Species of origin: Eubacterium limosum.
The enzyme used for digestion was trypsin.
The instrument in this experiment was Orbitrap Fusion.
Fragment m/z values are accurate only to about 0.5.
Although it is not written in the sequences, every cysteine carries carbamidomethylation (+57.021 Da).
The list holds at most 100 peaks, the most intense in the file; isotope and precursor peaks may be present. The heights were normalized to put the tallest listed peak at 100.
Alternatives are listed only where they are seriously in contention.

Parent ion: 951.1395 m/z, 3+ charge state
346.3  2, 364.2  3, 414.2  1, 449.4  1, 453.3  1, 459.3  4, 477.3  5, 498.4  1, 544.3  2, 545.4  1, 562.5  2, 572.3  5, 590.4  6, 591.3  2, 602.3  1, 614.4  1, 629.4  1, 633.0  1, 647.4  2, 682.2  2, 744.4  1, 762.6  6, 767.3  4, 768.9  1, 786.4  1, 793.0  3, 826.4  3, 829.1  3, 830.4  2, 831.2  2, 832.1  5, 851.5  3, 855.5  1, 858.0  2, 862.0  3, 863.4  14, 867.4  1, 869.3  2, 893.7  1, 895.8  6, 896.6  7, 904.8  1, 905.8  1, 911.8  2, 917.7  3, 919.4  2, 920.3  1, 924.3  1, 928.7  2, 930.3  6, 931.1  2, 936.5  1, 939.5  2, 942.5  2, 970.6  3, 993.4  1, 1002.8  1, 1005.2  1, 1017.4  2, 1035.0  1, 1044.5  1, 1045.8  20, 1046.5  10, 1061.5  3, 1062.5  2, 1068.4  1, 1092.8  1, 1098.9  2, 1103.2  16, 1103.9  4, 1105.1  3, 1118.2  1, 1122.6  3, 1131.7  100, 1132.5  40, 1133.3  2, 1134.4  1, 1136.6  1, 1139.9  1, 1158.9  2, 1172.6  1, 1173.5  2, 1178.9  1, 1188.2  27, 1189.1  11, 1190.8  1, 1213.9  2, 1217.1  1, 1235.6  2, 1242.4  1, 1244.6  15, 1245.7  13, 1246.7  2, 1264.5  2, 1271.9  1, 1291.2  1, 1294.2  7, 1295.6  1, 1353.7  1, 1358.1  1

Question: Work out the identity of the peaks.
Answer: [(364.2, "b3"), (459.3, "b4-18"), (477.3, "b4"), (590.4, "b5"), (591.3, "b5+i"), (762.6, "b7"), (767.3, "y14(2+)"), (832.1, "y15(2+)"), (863.4, "y24(3+)"), (895.8, "y16(2+)"), (917.7, "y25(3+)"), (1045.8, "y19(2+)"), (1103.2, "y20(2+)"), (1122.6, "y21-18(2+)"), (1131.7, "y21(2+)"), (1188.2, "y22(2+)"), (1244.6, "y23(2+)"), (1294.2, "y24(2+)")]

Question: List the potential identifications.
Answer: TYVLLGDGELQEGLVWEAAMSAAHYK
Match confidence: 0.99
Other candidates: none in contention